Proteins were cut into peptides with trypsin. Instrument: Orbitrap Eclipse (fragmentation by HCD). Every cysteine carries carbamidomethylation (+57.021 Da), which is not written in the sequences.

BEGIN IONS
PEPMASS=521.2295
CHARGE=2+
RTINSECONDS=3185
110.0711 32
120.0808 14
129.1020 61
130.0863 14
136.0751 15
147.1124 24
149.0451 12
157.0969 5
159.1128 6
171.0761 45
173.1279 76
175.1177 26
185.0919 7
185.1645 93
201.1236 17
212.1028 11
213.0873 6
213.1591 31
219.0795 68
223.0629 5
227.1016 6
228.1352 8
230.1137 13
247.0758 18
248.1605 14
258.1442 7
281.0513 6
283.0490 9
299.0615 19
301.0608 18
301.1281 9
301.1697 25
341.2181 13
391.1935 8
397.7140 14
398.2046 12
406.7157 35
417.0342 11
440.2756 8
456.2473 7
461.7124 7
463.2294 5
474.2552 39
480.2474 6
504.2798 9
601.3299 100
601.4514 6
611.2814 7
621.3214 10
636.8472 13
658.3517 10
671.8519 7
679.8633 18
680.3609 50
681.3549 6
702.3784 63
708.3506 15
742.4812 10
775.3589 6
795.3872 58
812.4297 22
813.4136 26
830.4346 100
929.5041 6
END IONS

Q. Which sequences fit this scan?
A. {"DMSSFPETK": "99%"}

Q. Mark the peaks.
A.
- 120.0808: imm F
- 129.1020: y1-H2O
- 130.0863: y1-NH3
- 147.1124: y1
- 219.0795: a2
- 247.0758: b2
- 248.1605: y2
- 456.2473: y4-H2O
- 474.2552: y4
- 621.3214: y5
- 708.3506: y6
- 795.3872: y7
Looks chimeric with: LVQTPLTDR, charge 2, m/z 521.80; its peaks: y1 175.1177, b2 213.1591, b3 341.2181, y3 391.1935, y4 504.2798, y5 601.3299, y6 702.3784, y7 830.4346, y8 929.5041